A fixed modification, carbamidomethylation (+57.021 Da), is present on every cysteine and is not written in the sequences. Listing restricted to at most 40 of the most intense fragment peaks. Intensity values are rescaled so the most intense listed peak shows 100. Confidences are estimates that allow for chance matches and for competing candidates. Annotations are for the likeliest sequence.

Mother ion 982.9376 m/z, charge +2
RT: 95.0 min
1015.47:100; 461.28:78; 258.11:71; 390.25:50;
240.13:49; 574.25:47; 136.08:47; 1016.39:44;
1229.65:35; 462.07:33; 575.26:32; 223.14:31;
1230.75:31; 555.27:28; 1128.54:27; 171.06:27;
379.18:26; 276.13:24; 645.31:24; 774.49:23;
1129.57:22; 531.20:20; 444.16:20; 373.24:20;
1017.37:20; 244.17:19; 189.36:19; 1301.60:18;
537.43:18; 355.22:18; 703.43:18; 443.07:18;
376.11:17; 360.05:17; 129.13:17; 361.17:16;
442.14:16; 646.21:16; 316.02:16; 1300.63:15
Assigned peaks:
390.25  y3 +NEK
461.28  y4 +A
574.25  y5 +L
645.31  y6 +A
774.49  y7 +E
129.13  y1-H2O
373.24  y3-NH3
444.16  y4-NH3
1015.47  y10-H3PO4
1128.54  y11-H3PO4
1229.65  y12-H3PO4
1300.63  y13-H3PO4
171.06  b2-H2O
258.11  b3-H2O
276.13  b3 or y2
136.08  imm. Y
1016.39  y10-H3PO4 isotope
1129.57  y11-H3PO4 isotope
1230.75  y12-H3PO4 isotope
Best hit: STSYGAATIGS(+79.97)DEALANEK (90%) or STSYGAAT(+79.97)IGSDEALANEK (10%)
The peaks do not settle the modification site.
Calculated mass: 1963.8412 Da | Error: +9.9 ppm | Cleavages seen: 5 of 18 | Precursor neutral mass: 1963.861 Da | Order not shown by the fragments: S1-D12, N17-K19

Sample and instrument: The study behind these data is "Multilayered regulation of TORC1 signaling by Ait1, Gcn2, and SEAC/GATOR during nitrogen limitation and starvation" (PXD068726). Organism: Saccharomyces cerevisiae. The study examines how the TORC1 regulators Ait1, Gcn2 and SEAC/GATOR tune TORC1 signalling in budding yeast as cells shift from glutamine to proline medium and then to complete nitrogen starvation. Phosphoproteomics, with total protein measured from the enrichment flow-through, is compared across mutant strains and nitrogen conditions. The protease used was trypsin. Measured on Orbitrap Fusion Lumos. Fragment tolerance: 0.5 m/z.